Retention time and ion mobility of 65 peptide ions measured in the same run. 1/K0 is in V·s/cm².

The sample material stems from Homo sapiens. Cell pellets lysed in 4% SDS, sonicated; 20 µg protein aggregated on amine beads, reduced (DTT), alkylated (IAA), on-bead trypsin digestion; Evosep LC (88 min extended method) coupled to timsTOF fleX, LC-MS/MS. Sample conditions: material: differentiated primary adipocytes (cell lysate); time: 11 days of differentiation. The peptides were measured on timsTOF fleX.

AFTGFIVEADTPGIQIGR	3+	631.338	59.1	0.900
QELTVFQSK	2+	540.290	22.2	0.842
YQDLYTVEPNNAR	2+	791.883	21.2	0.986
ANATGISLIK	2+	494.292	23.2	0.815
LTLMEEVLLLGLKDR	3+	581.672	79.3	0.865
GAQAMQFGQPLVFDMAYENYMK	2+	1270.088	77.1	1.278
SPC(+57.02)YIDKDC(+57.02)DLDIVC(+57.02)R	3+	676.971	31.1	0.847
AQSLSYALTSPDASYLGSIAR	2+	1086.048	54.0	1.197
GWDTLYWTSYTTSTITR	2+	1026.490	65.0	1.158
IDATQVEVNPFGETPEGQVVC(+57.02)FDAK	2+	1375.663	56.1	1.321
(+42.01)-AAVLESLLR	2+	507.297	81.2	0.836
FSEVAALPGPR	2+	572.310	26.6	0.891
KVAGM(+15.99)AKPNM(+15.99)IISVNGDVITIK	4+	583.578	33.1	0.865
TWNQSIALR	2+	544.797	26.8	0.858
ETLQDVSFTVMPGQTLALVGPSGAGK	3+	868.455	66.0	0.950
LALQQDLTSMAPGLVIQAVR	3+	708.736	74.1	0.970
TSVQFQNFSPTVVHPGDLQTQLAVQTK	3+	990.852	48.3	1.046
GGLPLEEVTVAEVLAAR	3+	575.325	77.3	0.840
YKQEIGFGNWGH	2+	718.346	32.2	0.968
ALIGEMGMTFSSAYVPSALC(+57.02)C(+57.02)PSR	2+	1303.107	67.8	1.304
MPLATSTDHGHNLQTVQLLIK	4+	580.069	38.3	0.881
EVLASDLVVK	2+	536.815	28.7	0.852
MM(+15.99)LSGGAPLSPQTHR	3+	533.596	15.3	0.863
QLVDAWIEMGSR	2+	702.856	53.7	0.944
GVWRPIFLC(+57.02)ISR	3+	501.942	54.8	0.743
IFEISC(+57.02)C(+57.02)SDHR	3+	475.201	17.0	0.724
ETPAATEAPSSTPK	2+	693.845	5.4	0.954
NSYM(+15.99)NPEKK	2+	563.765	3.8	0.841
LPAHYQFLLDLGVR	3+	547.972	58.2	0.746
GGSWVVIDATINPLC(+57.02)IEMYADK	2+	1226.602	79.3	1.287
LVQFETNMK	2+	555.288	22.4	0.870
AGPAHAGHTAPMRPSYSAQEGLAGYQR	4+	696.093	12.4	0.933
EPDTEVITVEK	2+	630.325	15.7	0.885
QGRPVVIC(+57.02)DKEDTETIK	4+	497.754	7.9	0.816
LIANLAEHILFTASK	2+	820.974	61.5	1.098
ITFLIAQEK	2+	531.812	37.6	0.852
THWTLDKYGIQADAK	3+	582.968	26.2	0.839
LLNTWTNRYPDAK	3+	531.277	22.8	0.756
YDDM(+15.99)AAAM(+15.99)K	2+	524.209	4.3	0.814
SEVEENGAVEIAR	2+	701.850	12.6	0.925
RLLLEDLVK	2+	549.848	44.6	0.871
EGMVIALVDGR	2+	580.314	44.2	0.856
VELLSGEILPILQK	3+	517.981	70.2	0.799
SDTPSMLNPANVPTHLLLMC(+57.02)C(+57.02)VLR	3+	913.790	74.5	0.977
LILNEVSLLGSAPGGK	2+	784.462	54.6	1.016
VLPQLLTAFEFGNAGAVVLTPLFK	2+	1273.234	80.7	1.354
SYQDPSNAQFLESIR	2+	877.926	41.7	1.054
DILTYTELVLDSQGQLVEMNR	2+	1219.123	80.0	1.264
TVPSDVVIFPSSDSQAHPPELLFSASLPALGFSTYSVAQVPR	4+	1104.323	79.3	1.268
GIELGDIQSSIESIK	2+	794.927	57.4	1.011
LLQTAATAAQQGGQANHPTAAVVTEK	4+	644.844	15.5	0.884
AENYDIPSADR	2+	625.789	12.6	0.901
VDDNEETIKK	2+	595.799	4.4	0.864
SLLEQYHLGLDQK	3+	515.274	38.6	0.793
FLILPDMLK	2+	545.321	66.3	0.864
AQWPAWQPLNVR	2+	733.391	52.2	0.971
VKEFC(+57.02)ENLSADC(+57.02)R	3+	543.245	13.0	0.809
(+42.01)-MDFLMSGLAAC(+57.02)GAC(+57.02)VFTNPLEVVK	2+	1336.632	81.6	1.503
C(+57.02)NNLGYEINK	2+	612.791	13.2	0.884
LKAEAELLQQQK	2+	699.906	13.5	0.998
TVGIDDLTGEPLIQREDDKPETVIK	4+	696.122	41.0	0.908
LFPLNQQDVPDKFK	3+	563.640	38.1	0.835
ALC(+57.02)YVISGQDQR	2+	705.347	21.7	0.968
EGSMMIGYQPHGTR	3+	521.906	15.8	0.828
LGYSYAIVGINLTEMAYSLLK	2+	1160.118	81.0	1.229